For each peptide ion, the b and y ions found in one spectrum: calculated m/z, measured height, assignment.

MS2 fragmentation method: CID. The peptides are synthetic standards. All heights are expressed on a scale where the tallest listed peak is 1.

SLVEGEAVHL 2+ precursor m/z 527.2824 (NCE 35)
201.123	0.44 [b2]
269.161	0.33 [y2]
300.192	0.29 [b3]
368.229	0.09 [y3]
427.224	0.75 [y8^2]
429.234	0.45 [b4]
439.266	0.17 [y4]
461.735	0.18 [b9^2]
483.766	0.12 [y9^2]
486.256	0.13 [b5]
568.309	0.13 [y5]
615.298	0.07 [b6]
625.330	0.82 [y6]
686.336	0.05 [b7]
754.373	1.00 [y7]
785.404	0.18 [b8]
853.441	0.86 [y8]
922.463	0.09 [b9]

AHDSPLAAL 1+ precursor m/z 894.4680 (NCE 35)
324.130	0.01 [b3]
411.162	0.06 [b4]
484.313	0.18 [y5]
508.215	0.02 [b5]
571.345	0.06 [y6]
621.299	0.13 [b6]
692.336	0.53 [b7]
763.373	1.00 [b8]
823.431	0.02 [y8]

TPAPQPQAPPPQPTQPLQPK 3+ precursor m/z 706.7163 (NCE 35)
244.166	0.07 [y2]
355.713	0.04 [y6^2]
454.764	0.30 [y8^2]
495.256	0.13 [b5]
567.319	0.04 [y10^2]
582.361	0.13 [y5]
592.309	0.28 [b6]
615.846	0.15 [y11^2]
664.372	1.00 [y12^2]
699.891	0.09 [y13^2]
720.367	0.09 [b7]
791.405	0.67 [b8]
811.467	0.04 [y7]
812.446	0.07 [y15^2]
888.457	0.07 [b9]
908.520	0.48 [y8]
925.002	0.04 [y17^2]
1133.631	0.07 [y10]
1210.621	0.15 [b12]

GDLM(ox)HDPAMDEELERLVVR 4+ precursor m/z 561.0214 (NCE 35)
243.674	0.02 [y4^2]
321.724	0.02 [y5^2]
343.134	0.06 [b6^2]
373.256	0.02 [y3]
381.556	0.01 [y9^3]
386.245	0.07 [y6^2]
391.661	0.04 [b7^2]
419.898	0.04 [y10^3]
427.179	0.47 [b8^2]
433.175	0.02 [b4]
442.787	0.04 [y7^2]
463.578	0.09 [y11^3]
486.340	0.02 [y4]
487.257	0.02 [y12^3]
492.699	0.23 [b9^2]
507.309	0.14 [y8^2]
519.608	0.15 [y13^3]
550.213	0.28 [b10^2]
571.830	0.18 [y9^2]
585.915	0.02 [b15^3]
603.637	0.03 [y15^3]
614.734	0.03 [b11^2]
629.344	0.90 [y10^2]
652.649	0.12 [y16^3]
656.633	0.02 [b17^3]
679.255	0.07 [b12^2]
685.261	0.14 [b6]
690.343	0.26 [y17^3]
694.864	1.00 [y11^2]
728.686	0.04 [y18^3]
730.382	0.06 [y12^2]
735.797	0.04 [b13^2]
778.909	0.13 [y13^2]
836.422	0.01 [y14^2]
853.351	0.11 [b8]
878.369	0.01 [b15^2]
984.391	0.02 [b9]